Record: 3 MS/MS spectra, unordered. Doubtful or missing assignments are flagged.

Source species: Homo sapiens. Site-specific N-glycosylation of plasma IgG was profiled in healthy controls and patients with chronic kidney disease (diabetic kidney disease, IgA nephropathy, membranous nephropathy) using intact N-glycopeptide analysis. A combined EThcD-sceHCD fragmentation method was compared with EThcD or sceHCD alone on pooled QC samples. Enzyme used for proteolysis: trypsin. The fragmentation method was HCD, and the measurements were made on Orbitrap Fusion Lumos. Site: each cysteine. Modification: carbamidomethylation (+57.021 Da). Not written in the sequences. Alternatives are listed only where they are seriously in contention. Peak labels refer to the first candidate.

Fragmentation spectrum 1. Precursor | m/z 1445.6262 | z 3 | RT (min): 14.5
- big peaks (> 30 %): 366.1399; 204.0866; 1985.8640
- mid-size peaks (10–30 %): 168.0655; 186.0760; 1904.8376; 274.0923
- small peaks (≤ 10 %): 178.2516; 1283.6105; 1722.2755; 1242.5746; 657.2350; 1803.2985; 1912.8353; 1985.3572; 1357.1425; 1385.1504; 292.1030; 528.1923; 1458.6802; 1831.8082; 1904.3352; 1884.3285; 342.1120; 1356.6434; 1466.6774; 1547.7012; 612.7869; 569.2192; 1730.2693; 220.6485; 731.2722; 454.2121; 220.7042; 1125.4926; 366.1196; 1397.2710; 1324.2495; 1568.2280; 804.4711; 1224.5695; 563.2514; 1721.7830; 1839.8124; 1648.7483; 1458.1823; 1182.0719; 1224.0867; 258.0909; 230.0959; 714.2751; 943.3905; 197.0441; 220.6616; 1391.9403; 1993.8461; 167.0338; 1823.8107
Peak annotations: no assignments
Candidate peptides: unknown

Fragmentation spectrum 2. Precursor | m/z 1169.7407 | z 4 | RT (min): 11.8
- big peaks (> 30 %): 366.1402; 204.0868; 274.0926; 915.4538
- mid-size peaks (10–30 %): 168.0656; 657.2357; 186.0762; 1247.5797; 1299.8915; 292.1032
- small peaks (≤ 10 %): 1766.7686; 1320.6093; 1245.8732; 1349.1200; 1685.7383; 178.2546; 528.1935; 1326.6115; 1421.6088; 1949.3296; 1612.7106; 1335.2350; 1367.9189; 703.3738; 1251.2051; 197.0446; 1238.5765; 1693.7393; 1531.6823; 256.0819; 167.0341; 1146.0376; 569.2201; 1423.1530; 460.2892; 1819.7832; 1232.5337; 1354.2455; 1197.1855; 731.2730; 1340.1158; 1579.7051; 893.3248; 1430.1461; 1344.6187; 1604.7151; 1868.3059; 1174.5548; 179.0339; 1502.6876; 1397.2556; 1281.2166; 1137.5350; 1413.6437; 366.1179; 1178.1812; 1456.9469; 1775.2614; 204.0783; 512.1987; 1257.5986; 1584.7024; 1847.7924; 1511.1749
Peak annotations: no assignments
Candidate peptides: none found

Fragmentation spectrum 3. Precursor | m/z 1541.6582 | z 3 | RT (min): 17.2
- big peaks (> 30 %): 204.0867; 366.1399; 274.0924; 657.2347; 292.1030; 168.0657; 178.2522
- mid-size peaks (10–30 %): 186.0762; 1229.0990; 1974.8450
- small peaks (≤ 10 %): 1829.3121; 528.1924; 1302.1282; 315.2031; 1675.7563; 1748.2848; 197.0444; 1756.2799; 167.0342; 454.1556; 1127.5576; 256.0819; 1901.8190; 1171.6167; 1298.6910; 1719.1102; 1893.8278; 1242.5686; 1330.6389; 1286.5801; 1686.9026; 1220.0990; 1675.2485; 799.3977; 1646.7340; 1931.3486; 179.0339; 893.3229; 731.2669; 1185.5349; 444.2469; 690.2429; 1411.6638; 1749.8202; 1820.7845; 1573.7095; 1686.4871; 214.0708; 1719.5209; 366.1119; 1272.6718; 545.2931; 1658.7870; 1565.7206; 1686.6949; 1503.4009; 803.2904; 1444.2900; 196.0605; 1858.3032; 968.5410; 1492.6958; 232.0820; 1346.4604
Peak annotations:
ox HexNAc-2H2O: 168.0657
ox HexNAc-H2O: 186.0762
ox HexNAc: 204.0867
ox NeuAc-H2O: 274.0924
ox NeuAc: 292.1030
y3: 315.2031
ox HexHexNAc: 366.1399
y4: 444.2469
ox Hex2HexNAc: 528.1924
y5: 545.2931
ox HexHexNAcNeuAc: 657.2347
b8: 799.3977
y9: 968.5410
Y0++: 1127.5576
b12: 1185.5349
Y1++: 1229.0990
b13: 1286.5801
Y1+Fuc++: 1302.1282
Y2++: 1330.6389
Y3++: 1411.6638
Y4++: 1492.6958
Y5++: 1573.7095
Candidate peptides:
  ADGTVNQIEGEATPVNLTEPAK carrying about 2368 Da of N-glycan of unsettled composition, taking the precursor as the M+1 isotope peak: highly likely